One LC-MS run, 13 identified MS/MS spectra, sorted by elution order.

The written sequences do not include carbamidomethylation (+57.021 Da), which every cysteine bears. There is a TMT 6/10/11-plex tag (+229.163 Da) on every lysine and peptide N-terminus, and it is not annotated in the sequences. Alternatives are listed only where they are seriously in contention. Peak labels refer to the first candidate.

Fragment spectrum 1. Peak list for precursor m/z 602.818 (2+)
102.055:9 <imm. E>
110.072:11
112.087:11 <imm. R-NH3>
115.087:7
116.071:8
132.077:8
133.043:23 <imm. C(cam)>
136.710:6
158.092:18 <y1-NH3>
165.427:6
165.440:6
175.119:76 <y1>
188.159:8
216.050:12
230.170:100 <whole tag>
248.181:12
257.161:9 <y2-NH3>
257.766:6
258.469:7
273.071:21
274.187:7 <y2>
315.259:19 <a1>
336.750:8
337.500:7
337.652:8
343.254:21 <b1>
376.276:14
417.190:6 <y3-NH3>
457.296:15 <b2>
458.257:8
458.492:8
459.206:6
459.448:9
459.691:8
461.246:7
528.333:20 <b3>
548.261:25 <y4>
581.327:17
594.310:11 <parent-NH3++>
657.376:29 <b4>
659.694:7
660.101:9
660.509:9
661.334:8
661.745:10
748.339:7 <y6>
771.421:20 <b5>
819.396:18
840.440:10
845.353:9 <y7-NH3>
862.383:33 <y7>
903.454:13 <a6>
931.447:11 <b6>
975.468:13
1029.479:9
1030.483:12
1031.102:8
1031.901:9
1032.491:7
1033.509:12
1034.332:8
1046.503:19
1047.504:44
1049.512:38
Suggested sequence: INAENCVR
How sure: firm
Lower-ranked matches: n/a
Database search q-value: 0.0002
Precursor neutral mass: 1203.621 Da

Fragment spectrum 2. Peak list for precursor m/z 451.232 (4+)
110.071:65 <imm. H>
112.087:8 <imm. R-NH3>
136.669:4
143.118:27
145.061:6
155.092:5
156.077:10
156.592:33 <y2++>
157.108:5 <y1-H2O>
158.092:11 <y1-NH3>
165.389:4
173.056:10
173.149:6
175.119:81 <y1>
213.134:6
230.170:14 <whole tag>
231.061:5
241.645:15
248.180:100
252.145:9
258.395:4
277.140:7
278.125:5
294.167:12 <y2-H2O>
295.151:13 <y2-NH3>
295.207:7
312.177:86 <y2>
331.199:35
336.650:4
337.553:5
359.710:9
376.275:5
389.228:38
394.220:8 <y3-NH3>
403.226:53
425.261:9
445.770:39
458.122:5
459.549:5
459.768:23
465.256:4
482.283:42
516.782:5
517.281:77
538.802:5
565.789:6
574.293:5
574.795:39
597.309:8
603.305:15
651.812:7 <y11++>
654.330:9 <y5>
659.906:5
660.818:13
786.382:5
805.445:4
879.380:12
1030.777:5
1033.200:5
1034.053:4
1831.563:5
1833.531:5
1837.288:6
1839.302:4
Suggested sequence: AAGADGTDLFNEVHR
How sure: good
Lower-ranked matches: n/a
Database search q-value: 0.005
Precursor neutral mass: 1800.899 Da

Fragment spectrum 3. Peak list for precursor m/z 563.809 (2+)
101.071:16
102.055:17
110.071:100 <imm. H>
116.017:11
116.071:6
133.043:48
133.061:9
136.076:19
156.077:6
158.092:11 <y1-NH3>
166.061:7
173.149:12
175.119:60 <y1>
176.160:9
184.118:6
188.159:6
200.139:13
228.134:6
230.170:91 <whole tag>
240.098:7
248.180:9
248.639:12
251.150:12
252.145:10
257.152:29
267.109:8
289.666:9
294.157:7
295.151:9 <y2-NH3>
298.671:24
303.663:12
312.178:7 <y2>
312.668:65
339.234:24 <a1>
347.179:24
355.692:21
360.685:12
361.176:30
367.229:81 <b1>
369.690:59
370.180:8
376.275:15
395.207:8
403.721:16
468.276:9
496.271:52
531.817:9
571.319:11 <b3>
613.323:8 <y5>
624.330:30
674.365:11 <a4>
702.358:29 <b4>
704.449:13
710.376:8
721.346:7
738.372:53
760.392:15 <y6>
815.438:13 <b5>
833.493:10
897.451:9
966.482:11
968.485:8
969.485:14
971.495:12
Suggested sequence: HFGMLHR
How sure: firm
Lower-ranked matches: n/a
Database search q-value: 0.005
Precursor neutral mass: 1125.603 Da

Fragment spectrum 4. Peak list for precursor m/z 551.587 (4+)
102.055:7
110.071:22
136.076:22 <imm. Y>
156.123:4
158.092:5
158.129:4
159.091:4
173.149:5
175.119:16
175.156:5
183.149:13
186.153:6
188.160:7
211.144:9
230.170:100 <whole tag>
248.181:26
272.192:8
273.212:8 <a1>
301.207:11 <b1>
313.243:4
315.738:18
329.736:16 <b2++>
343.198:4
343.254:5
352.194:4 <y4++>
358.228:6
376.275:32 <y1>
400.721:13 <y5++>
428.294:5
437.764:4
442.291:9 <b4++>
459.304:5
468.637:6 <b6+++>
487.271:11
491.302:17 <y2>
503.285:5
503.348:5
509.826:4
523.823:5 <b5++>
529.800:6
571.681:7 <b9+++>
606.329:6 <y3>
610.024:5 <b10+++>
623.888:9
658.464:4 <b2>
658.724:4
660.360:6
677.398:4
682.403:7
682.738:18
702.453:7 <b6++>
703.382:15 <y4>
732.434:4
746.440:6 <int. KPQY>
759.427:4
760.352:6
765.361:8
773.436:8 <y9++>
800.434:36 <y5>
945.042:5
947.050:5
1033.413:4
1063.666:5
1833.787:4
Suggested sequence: AKPQYKPPDDK
How sure: firm
Lower-ranked matches: n/a
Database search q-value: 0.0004
Precursor neutral mass: 2202.319 Da

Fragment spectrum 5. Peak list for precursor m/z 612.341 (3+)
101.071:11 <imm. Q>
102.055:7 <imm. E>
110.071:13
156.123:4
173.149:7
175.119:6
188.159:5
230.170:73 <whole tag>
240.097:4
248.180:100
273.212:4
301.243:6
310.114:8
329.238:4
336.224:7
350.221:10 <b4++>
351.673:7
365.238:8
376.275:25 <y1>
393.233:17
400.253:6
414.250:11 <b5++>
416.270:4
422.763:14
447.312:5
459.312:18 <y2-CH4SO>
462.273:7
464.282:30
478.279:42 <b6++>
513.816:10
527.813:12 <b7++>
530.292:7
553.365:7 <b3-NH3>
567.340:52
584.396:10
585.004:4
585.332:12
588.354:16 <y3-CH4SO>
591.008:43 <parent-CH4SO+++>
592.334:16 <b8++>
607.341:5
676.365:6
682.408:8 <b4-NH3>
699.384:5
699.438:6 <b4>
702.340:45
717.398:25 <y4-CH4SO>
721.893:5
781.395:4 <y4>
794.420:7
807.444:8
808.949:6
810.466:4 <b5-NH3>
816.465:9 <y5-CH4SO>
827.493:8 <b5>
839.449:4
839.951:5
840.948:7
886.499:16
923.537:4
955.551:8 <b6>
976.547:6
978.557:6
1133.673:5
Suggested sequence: RALEQQVEEM(ox)K
How sure: firm
Lower-ranked matches: n/a
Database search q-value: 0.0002
Precursor neutral mass: 1834.001 Da

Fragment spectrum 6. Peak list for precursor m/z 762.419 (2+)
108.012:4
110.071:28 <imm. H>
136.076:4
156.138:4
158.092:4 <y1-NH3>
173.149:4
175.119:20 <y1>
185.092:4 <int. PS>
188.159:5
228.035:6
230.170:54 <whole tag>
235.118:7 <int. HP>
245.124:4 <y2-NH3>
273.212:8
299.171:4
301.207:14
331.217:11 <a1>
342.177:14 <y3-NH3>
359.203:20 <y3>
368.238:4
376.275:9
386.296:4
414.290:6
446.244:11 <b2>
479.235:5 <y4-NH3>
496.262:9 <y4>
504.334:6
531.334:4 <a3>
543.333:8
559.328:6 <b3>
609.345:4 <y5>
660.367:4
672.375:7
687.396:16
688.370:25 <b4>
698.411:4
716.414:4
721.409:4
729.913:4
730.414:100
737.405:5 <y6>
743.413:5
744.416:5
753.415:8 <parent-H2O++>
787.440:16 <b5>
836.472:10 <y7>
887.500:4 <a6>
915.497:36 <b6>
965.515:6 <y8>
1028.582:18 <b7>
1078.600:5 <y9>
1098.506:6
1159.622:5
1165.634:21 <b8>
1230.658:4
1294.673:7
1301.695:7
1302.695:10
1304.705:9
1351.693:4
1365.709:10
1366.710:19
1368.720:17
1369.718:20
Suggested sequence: ESLEVQIHPSR
How sure: firm
Lower-ranked matches: n/a
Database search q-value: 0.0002
Precursor neutral mass: 1522.823 Da

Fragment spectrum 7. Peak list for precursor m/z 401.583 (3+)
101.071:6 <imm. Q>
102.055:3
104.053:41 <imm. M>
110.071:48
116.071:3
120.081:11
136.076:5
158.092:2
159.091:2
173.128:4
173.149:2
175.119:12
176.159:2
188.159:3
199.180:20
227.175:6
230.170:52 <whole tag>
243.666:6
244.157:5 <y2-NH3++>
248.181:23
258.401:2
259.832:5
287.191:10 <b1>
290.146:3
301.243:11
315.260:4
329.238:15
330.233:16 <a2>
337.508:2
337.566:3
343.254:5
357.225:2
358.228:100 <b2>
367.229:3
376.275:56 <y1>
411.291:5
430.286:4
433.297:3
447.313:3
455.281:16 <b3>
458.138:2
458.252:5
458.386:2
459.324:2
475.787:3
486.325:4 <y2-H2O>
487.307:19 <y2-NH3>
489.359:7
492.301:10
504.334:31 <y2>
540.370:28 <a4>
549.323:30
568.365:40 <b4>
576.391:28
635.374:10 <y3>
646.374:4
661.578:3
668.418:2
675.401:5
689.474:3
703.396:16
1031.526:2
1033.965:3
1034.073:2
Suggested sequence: GAPLMQK
How sure: firm
Lower-ranked matches: n/a
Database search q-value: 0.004
Precursor neutral mass: 1201.727 Da

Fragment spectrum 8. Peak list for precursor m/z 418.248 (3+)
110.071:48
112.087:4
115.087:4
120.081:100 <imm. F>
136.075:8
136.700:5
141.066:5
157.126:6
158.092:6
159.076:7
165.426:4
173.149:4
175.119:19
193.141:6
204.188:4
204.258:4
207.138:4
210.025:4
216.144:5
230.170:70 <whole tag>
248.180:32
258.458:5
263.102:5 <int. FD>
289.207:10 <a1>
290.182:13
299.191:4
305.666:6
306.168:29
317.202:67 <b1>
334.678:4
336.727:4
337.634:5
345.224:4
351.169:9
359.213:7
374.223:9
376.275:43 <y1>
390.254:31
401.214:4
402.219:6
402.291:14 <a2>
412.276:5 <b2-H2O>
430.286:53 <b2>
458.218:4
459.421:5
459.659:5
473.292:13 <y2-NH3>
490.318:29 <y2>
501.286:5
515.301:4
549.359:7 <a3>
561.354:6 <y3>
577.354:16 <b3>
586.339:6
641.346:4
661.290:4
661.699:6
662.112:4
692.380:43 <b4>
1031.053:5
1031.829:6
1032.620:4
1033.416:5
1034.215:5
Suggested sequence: SLFDANK
How sure: firm
Lower-ranked matches: n/a
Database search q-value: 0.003
Precursor neutral mass: 1251.722 Da

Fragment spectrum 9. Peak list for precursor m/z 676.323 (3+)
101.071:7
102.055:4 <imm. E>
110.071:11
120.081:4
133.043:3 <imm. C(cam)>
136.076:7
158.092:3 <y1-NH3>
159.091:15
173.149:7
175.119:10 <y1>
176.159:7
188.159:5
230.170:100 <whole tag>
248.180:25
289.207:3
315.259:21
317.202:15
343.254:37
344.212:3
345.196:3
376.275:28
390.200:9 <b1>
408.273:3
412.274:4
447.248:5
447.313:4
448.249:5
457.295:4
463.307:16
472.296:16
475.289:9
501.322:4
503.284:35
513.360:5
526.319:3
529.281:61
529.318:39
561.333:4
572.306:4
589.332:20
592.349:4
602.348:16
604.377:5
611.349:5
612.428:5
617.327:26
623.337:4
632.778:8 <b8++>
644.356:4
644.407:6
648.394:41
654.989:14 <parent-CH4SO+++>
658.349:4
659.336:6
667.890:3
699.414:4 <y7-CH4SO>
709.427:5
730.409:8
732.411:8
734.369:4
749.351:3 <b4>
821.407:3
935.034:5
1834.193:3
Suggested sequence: CMLDRDEDM(ox)LITGGR
How sure: good
Lower-ranked matches: n/a
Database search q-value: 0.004
Precursor neutral mass: 2025.947 Da

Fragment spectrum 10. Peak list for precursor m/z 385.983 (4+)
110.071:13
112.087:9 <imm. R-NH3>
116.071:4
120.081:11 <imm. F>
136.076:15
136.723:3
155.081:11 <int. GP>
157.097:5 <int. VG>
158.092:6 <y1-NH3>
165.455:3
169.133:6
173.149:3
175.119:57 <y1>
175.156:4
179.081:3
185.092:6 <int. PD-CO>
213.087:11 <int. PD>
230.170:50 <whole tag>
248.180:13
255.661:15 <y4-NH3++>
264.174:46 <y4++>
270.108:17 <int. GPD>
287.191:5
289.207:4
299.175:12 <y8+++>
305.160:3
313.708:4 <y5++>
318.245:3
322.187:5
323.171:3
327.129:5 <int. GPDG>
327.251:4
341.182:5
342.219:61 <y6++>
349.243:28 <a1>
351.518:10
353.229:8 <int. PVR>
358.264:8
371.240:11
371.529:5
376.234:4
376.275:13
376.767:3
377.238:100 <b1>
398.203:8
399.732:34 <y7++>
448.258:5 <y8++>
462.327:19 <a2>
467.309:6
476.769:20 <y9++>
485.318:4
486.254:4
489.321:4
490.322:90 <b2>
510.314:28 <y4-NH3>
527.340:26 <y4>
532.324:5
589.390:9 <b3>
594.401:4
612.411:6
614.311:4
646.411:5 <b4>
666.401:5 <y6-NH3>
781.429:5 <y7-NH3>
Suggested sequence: FLVGPDGVPVRR
How sure: firm
Lower-ranked matches: n/a
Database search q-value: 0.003
Precursor neutral mass: 1539.903 Da

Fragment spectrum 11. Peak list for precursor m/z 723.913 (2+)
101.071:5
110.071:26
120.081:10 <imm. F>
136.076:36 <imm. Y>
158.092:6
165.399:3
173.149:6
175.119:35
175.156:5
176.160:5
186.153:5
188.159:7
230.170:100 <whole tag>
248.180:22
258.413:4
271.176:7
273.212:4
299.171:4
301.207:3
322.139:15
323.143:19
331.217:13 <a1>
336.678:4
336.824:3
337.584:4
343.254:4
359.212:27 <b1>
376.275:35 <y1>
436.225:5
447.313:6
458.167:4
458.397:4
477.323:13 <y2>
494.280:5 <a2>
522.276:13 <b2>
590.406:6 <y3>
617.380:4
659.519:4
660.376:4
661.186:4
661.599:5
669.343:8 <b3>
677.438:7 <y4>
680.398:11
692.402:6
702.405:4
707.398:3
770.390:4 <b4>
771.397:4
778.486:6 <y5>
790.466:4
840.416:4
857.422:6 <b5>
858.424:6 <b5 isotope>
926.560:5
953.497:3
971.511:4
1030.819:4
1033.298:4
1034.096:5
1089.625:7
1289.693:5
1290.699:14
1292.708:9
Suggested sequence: EYFTSLTK
How sure: firm
Lower-ranked matches: n/a
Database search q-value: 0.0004
Precursor neutral mass: 1445.811 Da

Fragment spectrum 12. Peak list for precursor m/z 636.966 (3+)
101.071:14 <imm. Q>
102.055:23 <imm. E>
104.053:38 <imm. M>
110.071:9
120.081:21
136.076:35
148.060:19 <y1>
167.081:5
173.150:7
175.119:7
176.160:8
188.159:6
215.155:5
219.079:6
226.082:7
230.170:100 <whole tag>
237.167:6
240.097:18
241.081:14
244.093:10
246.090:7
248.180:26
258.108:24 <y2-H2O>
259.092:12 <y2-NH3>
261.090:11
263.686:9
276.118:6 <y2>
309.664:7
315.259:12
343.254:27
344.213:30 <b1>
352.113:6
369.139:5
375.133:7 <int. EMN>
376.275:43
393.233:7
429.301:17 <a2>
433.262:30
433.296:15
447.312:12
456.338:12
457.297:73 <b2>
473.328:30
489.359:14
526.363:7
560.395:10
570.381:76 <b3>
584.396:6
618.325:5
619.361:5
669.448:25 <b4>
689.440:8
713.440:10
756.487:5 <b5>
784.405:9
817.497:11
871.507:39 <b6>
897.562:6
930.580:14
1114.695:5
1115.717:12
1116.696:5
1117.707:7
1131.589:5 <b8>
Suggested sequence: NILVSDMEMNEQQE
How sure: firm
Lower-ranked matches: n/a
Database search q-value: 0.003
Precursor neutral mass: 1907.876 Da

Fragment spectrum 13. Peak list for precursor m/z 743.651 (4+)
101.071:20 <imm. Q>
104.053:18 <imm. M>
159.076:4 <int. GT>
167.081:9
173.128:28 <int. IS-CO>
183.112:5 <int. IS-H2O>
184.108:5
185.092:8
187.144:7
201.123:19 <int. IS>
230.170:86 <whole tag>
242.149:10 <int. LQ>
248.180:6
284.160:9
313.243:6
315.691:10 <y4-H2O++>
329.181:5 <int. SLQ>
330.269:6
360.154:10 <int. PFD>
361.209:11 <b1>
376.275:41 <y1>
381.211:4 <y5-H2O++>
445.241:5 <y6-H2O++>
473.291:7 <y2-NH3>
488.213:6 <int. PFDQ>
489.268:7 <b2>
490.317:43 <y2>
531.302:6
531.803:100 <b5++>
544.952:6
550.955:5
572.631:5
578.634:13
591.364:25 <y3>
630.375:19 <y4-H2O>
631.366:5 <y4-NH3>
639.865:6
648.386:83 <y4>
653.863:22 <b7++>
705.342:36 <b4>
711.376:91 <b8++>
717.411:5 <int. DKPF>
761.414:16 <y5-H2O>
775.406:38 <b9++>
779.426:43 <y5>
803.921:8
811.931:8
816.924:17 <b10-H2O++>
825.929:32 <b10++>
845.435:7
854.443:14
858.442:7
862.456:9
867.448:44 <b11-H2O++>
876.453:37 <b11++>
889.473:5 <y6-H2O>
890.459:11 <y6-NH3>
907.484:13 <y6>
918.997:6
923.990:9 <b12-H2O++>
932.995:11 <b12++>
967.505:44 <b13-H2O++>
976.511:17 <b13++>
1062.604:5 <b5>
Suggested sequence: MQTDKPFDQTTISLQMGTNK
How sure: firm
Lower-ranked matches: n/a
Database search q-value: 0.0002
Precursor neutral mass: 2970.575 Da

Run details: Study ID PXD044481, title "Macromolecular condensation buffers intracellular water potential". Sample species: Mus musculus. Primary mouse lung fibroblasts were adapted for two weeks to different temperatures and medium osmolarities to study proteome and phosphoproteome adaptation to changes in water potential. Ten samples (five conditions in duplicate) were TMT-labelled, pooled and fractionated. Recorded for this sample: material: primary lung fibroblasts; tmt channels: control, hypoosmotic, hyperosmotic, low temperature, high temperature (duplicates) mixed in one run. The digesting enzyme was trypsin. MS instrument: Q Exactive | fragmentation: HCD.